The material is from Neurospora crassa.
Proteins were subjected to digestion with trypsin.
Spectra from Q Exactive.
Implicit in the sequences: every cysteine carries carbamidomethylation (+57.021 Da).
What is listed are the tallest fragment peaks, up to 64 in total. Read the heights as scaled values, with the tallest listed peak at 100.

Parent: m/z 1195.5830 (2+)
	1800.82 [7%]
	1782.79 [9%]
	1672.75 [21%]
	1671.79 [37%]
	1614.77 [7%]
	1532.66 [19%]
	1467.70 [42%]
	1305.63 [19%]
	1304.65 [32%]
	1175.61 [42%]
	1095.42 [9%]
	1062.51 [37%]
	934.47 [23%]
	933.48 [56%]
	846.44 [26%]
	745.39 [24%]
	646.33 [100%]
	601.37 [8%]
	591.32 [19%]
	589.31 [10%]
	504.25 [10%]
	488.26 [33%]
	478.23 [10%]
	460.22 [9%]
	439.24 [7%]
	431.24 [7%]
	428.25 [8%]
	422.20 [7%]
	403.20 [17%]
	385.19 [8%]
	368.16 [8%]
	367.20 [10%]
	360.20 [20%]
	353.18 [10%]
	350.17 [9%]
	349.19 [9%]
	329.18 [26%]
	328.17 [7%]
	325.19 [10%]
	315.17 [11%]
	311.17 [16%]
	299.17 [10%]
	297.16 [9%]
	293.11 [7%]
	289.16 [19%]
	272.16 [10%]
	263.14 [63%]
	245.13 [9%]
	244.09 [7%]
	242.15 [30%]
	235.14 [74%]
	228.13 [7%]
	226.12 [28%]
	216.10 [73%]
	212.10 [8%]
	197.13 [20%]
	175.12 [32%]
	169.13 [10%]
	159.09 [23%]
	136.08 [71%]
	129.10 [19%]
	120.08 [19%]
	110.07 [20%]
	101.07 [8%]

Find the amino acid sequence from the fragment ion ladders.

The precursor at m/z 1195.5830 with charge 2+ has a neutral mass of 2389.151 Da.

y ions: C-terminus first, starting mass water plus a proton (19.018):
y1 175.12: +156.10 = R
y ion 289.16: +114.04 = possibly N, or G + G
y ion 360.20: +71.04 = A
y ion 431.24: +71.04 = A
y ion 488.26: +57.02 = G
y ion 589.31: +101.05 = T
y ion 646.33: +57.02 = G
y ion 745.39: +99.06 = V
y ion 846.44: +101.05 = T
y ion 933.48: +87.04 = S
y ion 1062.51: +129.03 = E
y ion 1175.61: +113.10 = L/I
y ion 1304.65: +129.04 = E
y ion 1467.70: +163.05 = Y
y ion 1614.77: +147.07 = F
y ion 1671.79: +57.02 = G
End of the y ladder to MH+: 718.37 = an unread stretch

b ladder (N-terminus first), start = proton (1.007):
b2 263.14: +262.13 = a gap that may be V + Y (this step gives no order)
b3 350.17: +87.03 = S
b4 478.23: +128.06 = Q
b5 591.32: +113.09 = L/I

Between the cleavages of b 591.32 and y 1671.79, by the precursor mass: 128.06 = Q

So far the sequence reads <262.13>SQLQGFYELESTVGTGAA<114.04>R, with masses in place of the unread parts. Read L as L or I.

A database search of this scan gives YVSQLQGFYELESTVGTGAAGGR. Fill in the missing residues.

262.13 = YV (calculated 262.132)
114.04 = GG (calculated 114.043)
The peptide's calculated mass is 2389.155 Da.

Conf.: 99%
Assignments:
646.33: y8
235.14: a2
216.10: internal SQ
136.08: imm Y
263.14: b2
933.48: y11
1467.70: y15
1175.61: y13
1062.51: y12
1671.79: y17
488.26: y6
175.12: y1
1304.65: y14
242.15: internal QL
329.18: internal SQL
846.44: y10
745.39: y9
360.20: y4
591.32: b5
120.08: imm F
289.16: y3
311.17: internal SQL-H2O
315.17: internal VSQ
478.23: b4
589.31: y7
299.17: internal LQG
350.17: b3
297.16: internal VSQ-H2O
460.22: b4-H2O
245.13: b2-H2O
368.16: internal GFY
101.07: imm Q
428.25: internal VSQL
431.24: y5
1614.77: y16
293.11: internal YE